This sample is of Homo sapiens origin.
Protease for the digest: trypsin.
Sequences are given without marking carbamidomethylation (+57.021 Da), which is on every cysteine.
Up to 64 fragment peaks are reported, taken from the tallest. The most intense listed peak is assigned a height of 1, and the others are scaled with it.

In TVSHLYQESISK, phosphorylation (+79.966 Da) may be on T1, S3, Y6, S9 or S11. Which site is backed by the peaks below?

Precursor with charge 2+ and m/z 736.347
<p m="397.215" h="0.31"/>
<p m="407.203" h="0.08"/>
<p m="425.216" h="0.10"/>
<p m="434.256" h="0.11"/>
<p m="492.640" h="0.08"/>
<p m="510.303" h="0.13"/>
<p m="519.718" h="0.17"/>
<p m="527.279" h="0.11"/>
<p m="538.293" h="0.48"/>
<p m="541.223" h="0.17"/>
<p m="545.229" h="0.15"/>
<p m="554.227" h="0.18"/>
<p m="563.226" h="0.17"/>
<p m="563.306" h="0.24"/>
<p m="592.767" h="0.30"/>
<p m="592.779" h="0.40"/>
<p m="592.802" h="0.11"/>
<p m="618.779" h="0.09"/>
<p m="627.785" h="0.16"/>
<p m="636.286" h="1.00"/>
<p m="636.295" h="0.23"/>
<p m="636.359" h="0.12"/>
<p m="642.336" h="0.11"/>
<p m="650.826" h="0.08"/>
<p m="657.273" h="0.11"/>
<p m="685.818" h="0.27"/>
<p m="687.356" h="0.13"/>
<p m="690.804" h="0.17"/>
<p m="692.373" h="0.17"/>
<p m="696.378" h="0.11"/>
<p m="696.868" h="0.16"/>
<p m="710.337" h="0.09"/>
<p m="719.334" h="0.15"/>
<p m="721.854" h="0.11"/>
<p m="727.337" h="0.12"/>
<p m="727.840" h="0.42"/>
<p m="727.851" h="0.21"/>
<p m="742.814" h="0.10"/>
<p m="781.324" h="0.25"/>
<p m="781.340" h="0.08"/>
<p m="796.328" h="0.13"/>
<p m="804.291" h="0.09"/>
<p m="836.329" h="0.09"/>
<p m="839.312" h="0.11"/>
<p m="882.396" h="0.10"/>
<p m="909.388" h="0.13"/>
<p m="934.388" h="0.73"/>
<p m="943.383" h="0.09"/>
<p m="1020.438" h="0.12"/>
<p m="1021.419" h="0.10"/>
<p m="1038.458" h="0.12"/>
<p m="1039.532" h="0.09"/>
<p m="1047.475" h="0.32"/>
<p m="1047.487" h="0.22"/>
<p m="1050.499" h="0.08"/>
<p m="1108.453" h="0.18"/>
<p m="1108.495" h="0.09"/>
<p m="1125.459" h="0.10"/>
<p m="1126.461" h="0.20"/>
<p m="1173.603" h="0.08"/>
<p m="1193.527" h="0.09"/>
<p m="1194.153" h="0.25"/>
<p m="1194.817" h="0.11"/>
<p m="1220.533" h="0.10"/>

The location is Y6: TVSHLY[Phospho]QESISK. A fit to b5 at 538.293, y7 at 934.388 and y8 at 1047.475 is obtained with Y6 and not with S3. The signal assigned to b8²⁺ at 519.718, y5 at 563.306 and b6 at 781.324 is compatible with Y6 and not with S9. Checked against b5 at 538.293, y10²⁺ at 636.286 and y7 at 934.388: Y6 fits, no fit for T1.

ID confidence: firm, 99%
What each peak is:
| m/z | ion |
|---|---|
| 636.286 | y10²⁺ |
| 934.388 | y7 |
| 538.293 | b5 |
| 727.840 | parent-NH3²⁺ |
| 1047.475 | y8 |
| 397.215 | a4 |
| 592.767 | y9²⁺ |
| 685.818 | y11²⁺ |
| 781.324 | b6 |
| 563.306 | y5 |
| 1108.453 | b9-NH3 |
| 554.227 | b9-H2O²⁺ |
| 563.226 | b9²⁺ |
| 519.718 | b8²⁺ |
| 627.785 | y10-NH3²⁺ |
| 687.356 | parent-H3PO4²⁺ |
| 909.388 | b7 |
| 510.303 | a5 |
| 727.337 | parent-H2O²⁺ |
| 1020.438 | b8-H2O |
| 434.256 | y4 |
| 425.216 | b4 |
| 1021.419 | b8-NH3 |
| 1125.459 | b9 |
| 1220.533 | b10-H2O |
| 407.203 | b4-H2O |